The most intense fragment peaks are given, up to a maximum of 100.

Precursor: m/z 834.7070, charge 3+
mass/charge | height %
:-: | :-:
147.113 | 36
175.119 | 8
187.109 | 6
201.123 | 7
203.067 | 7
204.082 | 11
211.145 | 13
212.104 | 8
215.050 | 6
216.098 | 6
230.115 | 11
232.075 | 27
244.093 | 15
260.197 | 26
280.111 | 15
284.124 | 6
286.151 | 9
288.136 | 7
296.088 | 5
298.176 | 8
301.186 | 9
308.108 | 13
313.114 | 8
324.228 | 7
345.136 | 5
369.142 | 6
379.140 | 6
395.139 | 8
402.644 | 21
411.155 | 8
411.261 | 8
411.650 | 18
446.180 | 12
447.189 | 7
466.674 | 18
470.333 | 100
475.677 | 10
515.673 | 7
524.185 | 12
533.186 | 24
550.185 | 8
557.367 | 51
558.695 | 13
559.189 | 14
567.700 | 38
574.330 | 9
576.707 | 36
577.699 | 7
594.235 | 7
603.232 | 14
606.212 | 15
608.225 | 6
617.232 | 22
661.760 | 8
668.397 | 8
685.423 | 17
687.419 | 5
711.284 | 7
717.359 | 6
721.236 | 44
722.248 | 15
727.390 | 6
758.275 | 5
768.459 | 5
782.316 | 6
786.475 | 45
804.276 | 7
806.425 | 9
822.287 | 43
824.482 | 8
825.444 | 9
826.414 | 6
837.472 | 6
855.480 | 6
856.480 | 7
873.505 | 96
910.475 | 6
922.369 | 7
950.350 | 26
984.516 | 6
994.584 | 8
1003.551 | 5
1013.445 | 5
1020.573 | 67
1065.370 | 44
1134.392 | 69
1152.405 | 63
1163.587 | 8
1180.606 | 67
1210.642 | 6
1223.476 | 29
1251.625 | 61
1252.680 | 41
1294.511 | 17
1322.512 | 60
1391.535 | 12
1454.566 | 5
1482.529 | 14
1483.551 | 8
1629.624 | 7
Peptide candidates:
  REC[+57.0215]C[+57.0215]DTQDSVAC[+57.0215]FSTQSPLLK [confident, 99%]
Monoisotopic mass: 2501.0985 Da
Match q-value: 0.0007
Source protein: Vitamin D-binding protein (Gc, P21614)
Position in protein: 373-393
Taxon: Mus musculus
Specificity: one end was not made by the enzyme
Marked peaks: {"147.113": "y1", "187.109": "internal SV", "203.067": "internal DS", "204.082": "internal AC[+57.0215]-CO", "211.145": "internal PL", "212.104": "internal TQ-H2O", "216.098": "internal QS", "230.115": "internal TQ", "232.075": "internal AC[+57.0215]", "244.093": "internal QD", "260.197": "y2", "280.111": "internal C[+57.0215]F-CO", "286.151": "b2", "298.176": "internal SPL", "308.108": "internal C[+57.0215]F", "324.228": "internal PLL", "395.139": "internal C[+57.0215]FS", "402.644": "b6-H2O²⁺", "411.261": "internal SPLL", "411.650": "b6²⁺", "446.180": "b3", "466.674": "b7-H2O²⁺", "470.333": "y4", "475.677": "b7²⁺", "524.185": "b8-H2O²⁺", "533.186": "b8²⁺", "557.367": "y5", "567.700": "b9-H2O²⁺", "576.707": "b9²⁺", "606.212": "b4", "617.232": "b10-H2O²⁺", "661.760": "b11²⁺", "668.397": "y6-NH3", "685.423": "y6", "721.236": "b5", "768.459": "y7-H2O", "786.475": "y7", "804.276": "b6-H2O", "822.287": "b6", "856.480": "y8-NH3", "873.505": "y8", "950.350": "b7", "1003.551": "y9-NH3", "1020.573": "y9", "1065.370": "b8", "1134.392": "b9-H2O", "1152.405": "b9", "1163.587": "y10-NH3", "1180.606": "y10", "1294.511": "a11", "1322.512": "b11", "1482.529": "b12", "1629.624": "b13"}

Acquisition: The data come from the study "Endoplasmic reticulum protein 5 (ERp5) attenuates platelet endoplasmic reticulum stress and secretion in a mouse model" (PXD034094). The specimen is from Mus musculus. Conditions of this sample: genotype: wild type; material: platelet releasate; treatment: thrombin 0.5 U/ml; time: 5 min; sex: male. The peptides come from proteins digested with trypsin. Setup: Q Exactive HF, HCD.